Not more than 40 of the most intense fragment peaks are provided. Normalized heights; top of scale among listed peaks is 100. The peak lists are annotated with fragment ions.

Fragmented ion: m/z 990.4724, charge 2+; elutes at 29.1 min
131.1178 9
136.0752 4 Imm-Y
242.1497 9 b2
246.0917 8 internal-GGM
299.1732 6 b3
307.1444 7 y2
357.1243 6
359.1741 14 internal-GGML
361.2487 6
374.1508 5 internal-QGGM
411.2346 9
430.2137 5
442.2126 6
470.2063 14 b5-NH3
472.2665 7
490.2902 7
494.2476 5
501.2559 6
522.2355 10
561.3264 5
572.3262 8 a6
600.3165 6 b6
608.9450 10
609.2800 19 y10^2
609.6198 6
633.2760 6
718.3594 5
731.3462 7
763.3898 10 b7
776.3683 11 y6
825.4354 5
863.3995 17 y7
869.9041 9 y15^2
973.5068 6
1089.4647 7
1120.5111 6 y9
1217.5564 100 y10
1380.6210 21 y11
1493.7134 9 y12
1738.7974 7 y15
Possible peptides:
1. LQGGMLYPQESPSREC(+57.02)K (near certain, 99%)
Mods: carbamidomethylation on C16
Molecular formula: C83H134N24O28S2
Calculated mass: 1978.9241 Da
Precursor mass error: +3.1 ppm
Bonds covered: 9 of 16
From protein: Beta-glucuronidase (GUSB, P08236)
Location: 23-39
Taxon: Homo sapiens
Residues whose order the peaks leave open: L1-Q2, G4-M5, Q9-E10, P12-E15, C16-K17

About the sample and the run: The sample was prepared from Homo sapiens. Conditions of this sample: method: Q Exactive, LC-MS/MS. Spectra were acquired by HCD fragmentation.